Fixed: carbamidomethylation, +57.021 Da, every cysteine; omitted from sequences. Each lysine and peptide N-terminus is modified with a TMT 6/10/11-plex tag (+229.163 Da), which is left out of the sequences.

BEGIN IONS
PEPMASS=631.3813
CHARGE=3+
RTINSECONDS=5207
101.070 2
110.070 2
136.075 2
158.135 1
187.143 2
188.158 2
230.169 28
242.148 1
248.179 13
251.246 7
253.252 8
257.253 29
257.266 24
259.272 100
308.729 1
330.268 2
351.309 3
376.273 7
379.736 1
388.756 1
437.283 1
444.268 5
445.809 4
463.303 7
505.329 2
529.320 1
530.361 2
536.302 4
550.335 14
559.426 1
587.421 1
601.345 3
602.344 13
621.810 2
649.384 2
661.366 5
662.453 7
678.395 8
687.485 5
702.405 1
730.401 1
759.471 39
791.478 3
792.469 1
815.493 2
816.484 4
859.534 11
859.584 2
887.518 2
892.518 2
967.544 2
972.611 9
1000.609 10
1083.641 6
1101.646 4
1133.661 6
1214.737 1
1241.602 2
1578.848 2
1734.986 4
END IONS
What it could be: {"KGN[+0.9840]GALTLQSSK": 0.99}
Modified residues: deamidation on N3 | Chemical formula: C74[13C]12H149N18[15N]3O25 | Monoisotopic mass: 1891.1347 Da | Precursor error: -6.7 ppm | Bond coverage: 10 of 11 | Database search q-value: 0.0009 | Protein's organism: Mytilus galloprovincialis
Annotated peaks: b3 at 759.471 | tag ion at 230.169 | y3 at 550.335 | a5 at 859.534 | b6 at 1000.609 | a6 at 972.611 | y4 at 678.395 | y1 at 376.273 | y2 at 463.303 | b7-H2O at 1083.641 | y9 at 1133.661 | b5++ at 444.268 | y4-NH3 at 661.366 | b4 at 816.484 | b7 at 1101.646 | y5 at 791.478 | y6 at 892.518 | b5 at 887.518 | Imm-Q at 101.070 | b8 at 1214.737 | b1 at 587.421 | a1 at 559.426 | int GAL at 242.148

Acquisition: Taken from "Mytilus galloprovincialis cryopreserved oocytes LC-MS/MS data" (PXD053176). Species: Mytilus galloprovincialis. Protease: trypsin. Source instrument: LTQ Orbitrap Elite.